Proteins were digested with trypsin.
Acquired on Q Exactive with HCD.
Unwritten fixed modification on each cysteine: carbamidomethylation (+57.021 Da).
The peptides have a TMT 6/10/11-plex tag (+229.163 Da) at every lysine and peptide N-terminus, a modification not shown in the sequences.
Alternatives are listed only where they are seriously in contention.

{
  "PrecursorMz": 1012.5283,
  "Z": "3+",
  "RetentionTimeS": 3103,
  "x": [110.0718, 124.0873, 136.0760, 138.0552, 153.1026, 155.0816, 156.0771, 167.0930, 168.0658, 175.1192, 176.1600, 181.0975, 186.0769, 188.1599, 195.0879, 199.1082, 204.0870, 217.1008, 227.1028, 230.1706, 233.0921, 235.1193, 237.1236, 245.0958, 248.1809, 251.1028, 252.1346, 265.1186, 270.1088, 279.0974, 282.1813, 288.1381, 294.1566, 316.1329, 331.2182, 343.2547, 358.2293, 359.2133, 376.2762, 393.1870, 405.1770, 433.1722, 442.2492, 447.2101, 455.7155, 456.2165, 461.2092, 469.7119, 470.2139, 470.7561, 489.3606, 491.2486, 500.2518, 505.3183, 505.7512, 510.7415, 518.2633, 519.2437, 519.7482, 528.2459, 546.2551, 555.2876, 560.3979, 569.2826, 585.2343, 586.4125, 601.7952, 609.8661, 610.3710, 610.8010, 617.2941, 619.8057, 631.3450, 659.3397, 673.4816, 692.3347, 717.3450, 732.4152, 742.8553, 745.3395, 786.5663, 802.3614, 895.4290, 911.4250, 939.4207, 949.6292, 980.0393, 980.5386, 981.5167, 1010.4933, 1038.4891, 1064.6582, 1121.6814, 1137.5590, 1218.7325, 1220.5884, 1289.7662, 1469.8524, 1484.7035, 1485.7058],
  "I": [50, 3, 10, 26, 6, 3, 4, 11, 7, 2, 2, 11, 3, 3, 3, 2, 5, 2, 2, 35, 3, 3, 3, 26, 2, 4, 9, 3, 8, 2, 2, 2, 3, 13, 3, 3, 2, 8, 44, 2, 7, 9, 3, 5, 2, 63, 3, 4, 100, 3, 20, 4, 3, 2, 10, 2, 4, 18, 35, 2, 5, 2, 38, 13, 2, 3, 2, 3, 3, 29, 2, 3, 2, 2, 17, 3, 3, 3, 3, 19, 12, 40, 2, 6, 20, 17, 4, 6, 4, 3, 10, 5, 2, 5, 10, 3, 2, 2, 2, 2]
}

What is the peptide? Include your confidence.
ECPEGHVVTYTPM(ox)APGN(deam)YLIAIK - 0.90 or ECPEGHVVTYTP(ox)MAPGN(deam)YLIAIK - 0.10
The site of the modification is ambiguous.

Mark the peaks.
376.28,y1
489.36,y2
560.40,y3
673.48,y4
786.57,y5
949.63,y6
1064.66,y7
1121.68,y8
1218.73,y9
609.87,y9^2
1289.77,y10
359.21,b1
519.24,b2
745.34,b4
802.36,b5
939.42,b6
470.21,b6^2
1038.49,b7
519.75,b7^2
1137.56,b8
569.28,b8^2
619.81,b9^2
1469.85,y12-CH4SO
461.21,b6-H2O^2
510.74,b7-H2O^2
1220.59,b9-H2O
610.80,b9-H2O^2
692.33,b10-H2O^2
1484.70,b11-H2O
742.86,b11-H2O^2
331.22,a1
491.25,a2
717.35,a4
911.43,a6
1010.49,a7
155.08,int PG
167.09,int GH-CO
181.10,int TP-H2O
195.09,int GH
199.11,int TP
217.10,int PM(ox)-CO
227.10,int PE
237.12,int TY-CO
245.10,int PM(ox)
251.10,int N(deam)Y-CO
265.12,int TY
270.11,int PGN(deam)
279.10,int N(deam)Y
294.16,int GHV
316.13,int PM(ox)A
433.17,int PGN(deam)Y
546.26,int PGN(deam)YL
585.23,int PM(ox)APGN(deam)
659.34,int PGN(deam)YLI
110.07,imm(H)
136.08,imm(Y)
230.17,whole tag
610.37,y9^2 13C
1485.71,b11-H2O 13C

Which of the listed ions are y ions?
y1, y2, y3, y4, y5, y6, y7, y8, y9 and y10.

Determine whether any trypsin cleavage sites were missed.
It has none.